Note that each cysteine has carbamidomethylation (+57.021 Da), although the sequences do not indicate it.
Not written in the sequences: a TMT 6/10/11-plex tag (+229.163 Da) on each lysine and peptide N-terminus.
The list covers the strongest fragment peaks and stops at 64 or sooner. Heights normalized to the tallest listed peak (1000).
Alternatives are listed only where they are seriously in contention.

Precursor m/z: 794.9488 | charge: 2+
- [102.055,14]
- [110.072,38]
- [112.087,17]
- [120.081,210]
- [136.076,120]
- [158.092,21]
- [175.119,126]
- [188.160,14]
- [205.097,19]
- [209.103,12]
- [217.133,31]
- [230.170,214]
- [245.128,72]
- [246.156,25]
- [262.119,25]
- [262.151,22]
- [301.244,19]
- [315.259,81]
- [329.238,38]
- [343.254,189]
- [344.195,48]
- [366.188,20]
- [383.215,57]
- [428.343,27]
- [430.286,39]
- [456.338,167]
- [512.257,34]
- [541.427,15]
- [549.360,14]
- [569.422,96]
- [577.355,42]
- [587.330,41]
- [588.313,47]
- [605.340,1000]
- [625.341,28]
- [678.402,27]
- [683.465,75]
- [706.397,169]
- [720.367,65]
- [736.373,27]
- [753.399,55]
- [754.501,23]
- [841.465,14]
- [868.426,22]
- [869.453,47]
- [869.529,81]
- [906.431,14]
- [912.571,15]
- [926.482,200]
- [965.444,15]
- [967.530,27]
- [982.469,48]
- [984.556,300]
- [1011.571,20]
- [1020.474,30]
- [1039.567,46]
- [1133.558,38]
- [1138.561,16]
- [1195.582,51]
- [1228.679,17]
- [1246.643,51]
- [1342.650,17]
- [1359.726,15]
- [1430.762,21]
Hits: {"LLLNADDPFVSR": "99%"}
Chemical formula: C69[13C]4H118N17[15N]O21
Calculated monoisotopic mass: 1587.8823 Da
Error: +0.4 ppm
Explained intensity: 69%
Bonds covered: 10 of 11
Protein match: Lipid II isoglutaminyl synthase (glutamine-hydrolyzing) subunit MurT (murT, A0A0H3JUU7)
Labelled peaks:
| m/z | ion |
|---|---|
| 605.340 | y5 |
| 984.556 | b7 |
| 230.170 | cleaved tag |
| 120.081 | immonium F |
| 343.254 | b1 |
| 456.338 | b2 |
| 175.119 | y1 |
| 569.422 | b3 |
| 869.529 | b6 |
| 315.259 | a1 |
| 683.465 | b4 |
| 245.128 | PF internal |
| 720.367 | y6 |
| 1246.643 | y11 |
| 344.195 | y3-NH3 |
| 588.313 | y5-NH3 |
| 587.330 | y5-H2O |
| 1133.558 | y10 |
| 217.133 | PF-CO internal |
| 1020.474 | y9 |
| 428.343 | a2 |
| 967.530 | b7-NH3 |
| 754.501 | b5 |
| 262.151 | y2 |
| 158.092 | y1-NH3 |
| 1228.679 | b9 |
| 112.087 | immonium R-NH3 |
| 541.427 | a3 |
| 906.431 | y8 |

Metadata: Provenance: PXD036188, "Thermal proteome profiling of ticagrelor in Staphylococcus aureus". Organism(s): Staphylococcus aureus. Conditions of this sample: tmt mix: ticagrelor doses and temperatures (2D thermal proteome profiling). Proteins were subjected to digestion with trypsin. Measured on Q Exactive.